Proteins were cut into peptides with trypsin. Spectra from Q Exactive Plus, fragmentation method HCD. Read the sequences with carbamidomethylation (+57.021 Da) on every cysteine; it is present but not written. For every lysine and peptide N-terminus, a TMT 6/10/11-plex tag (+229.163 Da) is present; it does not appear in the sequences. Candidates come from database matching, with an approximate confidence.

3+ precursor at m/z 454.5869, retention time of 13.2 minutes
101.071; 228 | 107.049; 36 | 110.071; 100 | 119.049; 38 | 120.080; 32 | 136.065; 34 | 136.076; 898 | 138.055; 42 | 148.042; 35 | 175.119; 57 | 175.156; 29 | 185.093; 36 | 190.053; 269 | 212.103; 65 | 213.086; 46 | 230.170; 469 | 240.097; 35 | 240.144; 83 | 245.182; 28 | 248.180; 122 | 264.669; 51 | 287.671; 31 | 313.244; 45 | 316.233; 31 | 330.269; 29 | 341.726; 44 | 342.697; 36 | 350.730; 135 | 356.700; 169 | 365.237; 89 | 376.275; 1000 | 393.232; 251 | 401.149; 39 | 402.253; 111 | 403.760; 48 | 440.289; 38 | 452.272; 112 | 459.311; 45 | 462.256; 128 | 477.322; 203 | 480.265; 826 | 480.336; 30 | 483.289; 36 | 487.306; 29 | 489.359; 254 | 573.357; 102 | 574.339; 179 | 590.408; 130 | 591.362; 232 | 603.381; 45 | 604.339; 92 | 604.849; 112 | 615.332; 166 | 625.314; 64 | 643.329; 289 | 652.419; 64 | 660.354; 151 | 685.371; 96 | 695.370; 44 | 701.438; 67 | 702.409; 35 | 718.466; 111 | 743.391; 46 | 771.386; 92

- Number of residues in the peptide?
  A total of 7 residues.

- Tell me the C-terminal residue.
  Lysine (K)

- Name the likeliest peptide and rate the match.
  YSYQNTK
Est. probability: 0.99

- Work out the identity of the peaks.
  - imm Q, 101.071
- imm Y, 136.076
- whole tag, 230.170
- y3-NH3++, 287.671
- a1, 365.237
- y1, 376.275
- b1, 393.232
- a2, 452.272
- y2-H2O, 459.311
- b2-H2O, 462.256
- y2, 477.322
- b2, 480.265
- y3-H2O, 573.357
- y3-NH3, 574.339
- y3, 591.362
- a3, 615.332
- b3-H2O, 625.314
- b3, 643.329
- a4, 743.391
- b4, 771.386

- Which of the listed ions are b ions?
  b1, b2, b3 and b4.